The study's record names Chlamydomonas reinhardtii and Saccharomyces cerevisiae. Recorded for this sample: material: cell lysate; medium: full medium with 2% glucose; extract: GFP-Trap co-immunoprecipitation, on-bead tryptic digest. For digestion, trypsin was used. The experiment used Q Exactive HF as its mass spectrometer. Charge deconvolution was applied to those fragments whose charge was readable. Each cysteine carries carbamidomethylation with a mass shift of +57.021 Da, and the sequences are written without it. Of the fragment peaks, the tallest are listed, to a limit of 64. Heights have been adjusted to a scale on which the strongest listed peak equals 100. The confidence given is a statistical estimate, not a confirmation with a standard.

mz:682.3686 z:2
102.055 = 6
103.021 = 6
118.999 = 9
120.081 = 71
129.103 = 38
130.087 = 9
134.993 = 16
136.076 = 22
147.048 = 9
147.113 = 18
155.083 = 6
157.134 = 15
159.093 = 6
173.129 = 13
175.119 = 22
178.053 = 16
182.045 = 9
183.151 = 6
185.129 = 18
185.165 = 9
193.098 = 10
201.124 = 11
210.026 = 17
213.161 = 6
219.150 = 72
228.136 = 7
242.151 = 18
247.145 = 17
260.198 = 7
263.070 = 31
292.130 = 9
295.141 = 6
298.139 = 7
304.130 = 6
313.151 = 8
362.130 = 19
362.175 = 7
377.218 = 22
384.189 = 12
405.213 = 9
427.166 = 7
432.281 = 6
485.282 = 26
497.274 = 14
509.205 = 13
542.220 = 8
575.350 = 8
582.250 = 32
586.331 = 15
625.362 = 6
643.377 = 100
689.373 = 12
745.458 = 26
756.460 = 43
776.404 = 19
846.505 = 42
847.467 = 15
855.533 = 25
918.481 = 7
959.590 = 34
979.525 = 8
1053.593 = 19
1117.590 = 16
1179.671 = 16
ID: FVDM[Oxidation]VLPNTALK
Estimated confidence: 99%
Elemental formula: C62H102N14O18S
Monoisotopic mass: 1362.7217 Da
Precursor mass error: +0.7 ppm
Matched intensity: 44%
Bonds covered: 8 of 11
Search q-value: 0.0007
Protein's organism: Saccharomyces cerevisiae
Observed mass: 1362.723 Da
Cleavage: one end was not made by the enzyme
Ion assignments: y1 at 147.113 | y2 at 260.198 | y4 at 432.281 | y6 at 643.377 | y7 at 756.460 | y8 at 855.533 | y10 at 1117.590 | b2 at 247.145 | b3 at 362.175 | b4 at 509.205 | y1-H2O at 129.103 | y1-NH3 at 130.087 | y6-H2O at 625.362 | y10-CH4SO at 1053.593 | a2 at 219.150 | PNT-H2O internal at 295.141 | PNT internal at 313.151 | PNTA internal at 384.189 | PNTAL internal at 497.274 | Imm-F at 120.081